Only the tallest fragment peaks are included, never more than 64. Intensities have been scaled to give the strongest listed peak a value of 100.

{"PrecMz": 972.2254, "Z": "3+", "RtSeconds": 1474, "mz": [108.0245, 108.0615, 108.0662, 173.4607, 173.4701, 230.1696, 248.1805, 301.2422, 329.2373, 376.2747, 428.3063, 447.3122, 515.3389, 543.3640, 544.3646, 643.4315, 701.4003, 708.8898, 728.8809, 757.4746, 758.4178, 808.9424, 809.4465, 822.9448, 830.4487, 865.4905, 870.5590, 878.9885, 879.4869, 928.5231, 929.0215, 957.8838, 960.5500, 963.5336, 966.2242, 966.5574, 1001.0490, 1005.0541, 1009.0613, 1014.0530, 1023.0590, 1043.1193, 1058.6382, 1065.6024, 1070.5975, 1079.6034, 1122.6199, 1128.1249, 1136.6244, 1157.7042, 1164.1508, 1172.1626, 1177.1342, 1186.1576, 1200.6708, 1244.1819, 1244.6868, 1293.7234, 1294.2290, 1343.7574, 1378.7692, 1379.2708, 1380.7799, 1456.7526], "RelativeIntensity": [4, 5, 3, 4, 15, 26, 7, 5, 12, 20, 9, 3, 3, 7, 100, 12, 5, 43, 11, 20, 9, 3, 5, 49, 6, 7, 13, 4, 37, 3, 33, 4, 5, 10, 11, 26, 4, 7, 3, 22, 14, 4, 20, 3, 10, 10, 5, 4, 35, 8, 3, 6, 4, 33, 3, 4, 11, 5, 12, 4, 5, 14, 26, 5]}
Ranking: {"[+229.1629]-VVSGEEGK[+229.1629]GDVEIVSTLNVPAK[+229.1629]": "99%"}
Mods: a TMT 6/10/11-plex tag on the N-terminus, a TMT 6/10/11-plex tag on K8 and a TMT 6/10/11-plex tag on K22
Precursor mass error: -3.0 ppm
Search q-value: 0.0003
From protein: Elongator complex protein 2 (CTHT_0062040, G0SE12)
Residues: 797-818
Residues the ladder does not order: G7-D10, S15-T16
Ion assignments: y1 = 376.27, y2 = 447.31, y3 = 544.36, y4 = 643.43, y5 = 757.47, y6 = 870.56, y8 = 1058.64, y9 = 1157.70, y16²⁺ = 1043.12, y18²⁺ = 1172.16, y19²⁺ = 1200.67, y20²⁺ = 1244.18, y21²⁺ = 1293.72, b1 = 329.24, b2 = 428.31, b3 = 515.34, b5 = 701.40, b6 = 830.45, b10²⁺ = 708.89, b11²⁺ = 758.42, b12²⁺ = 822.94, b13²⁺ = 879.49, b14²⁺ = 929.02, b16²⁺ = 1023.06, b17²⁺ = 1079.60, b18²⁺ = 1136.62, b19²⁺ = 1186.16, b15-H2O²⁺ = 963.53, b16-H2O²⁺ = 1014.05, b17-H2O²⁺ = 1070.60, a1 = 301.24, parent-H2O³⁺ = 966.22, parent-NH3³⁺ = 966.56, intact tag = 230.17, y20²⁺ M+1 = 1244.69, y21²⁺ M+1 = 1294.23

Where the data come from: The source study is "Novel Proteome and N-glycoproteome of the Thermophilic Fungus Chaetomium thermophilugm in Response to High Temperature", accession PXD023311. The sample under study is from Thermochaetoides thermophila. Conditions of this sample: strain: CGMCC 3.17990; material: mycelium; medium: CCM medium; time: 3 days growth; temperature: 30, 50 and 55 °C mixed in one TMT set; fraction: 1. The protease used was trypsin. The spectra come from Q Exactive Plus, and fragmentation was by HCD.